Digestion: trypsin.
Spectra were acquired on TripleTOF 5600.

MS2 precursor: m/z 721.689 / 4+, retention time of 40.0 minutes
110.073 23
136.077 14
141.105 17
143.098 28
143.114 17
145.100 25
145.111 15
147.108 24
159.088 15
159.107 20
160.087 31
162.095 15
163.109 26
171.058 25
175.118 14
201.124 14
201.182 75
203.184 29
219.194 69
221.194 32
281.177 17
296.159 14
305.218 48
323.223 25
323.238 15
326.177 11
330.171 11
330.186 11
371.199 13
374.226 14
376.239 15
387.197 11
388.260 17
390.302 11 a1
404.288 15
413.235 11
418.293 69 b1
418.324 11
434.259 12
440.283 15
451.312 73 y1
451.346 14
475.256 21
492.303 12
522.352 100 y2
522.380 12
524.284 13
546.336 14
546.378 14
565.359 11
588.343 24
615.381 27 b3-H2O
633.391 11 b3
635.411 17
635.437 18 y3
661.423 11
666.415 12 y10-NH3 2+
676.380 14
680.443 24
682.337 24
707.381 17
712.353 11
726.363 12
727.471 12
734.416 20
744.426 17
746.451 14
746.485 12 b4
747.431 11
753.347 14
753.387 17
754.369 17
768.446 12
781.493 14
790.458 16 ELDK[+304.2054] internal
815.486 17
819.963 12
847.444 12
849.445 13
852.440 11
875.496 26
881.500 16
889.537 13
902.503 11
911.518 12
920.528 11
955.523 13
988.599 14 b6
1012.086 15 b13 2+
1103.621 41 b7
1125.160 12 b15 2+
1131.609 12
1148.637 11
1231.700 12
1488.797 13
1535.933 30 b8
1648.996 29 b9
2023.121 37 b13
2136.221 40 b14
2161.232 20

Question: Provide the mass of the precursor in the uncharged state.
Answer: 2882.727 Da [(m/z − 1.00728) × 4].

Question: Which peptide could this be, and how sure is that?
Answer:
1. [+304.2054]-IQSLELDK[+304.2054]LGTSELLLAK[+304.2054], confident

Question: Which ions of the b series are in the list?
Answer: b1, b3, b4, b6, b7, b8, b9, b13, b14 and b15.

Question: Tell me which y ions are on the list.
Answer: y1, y2 and y3.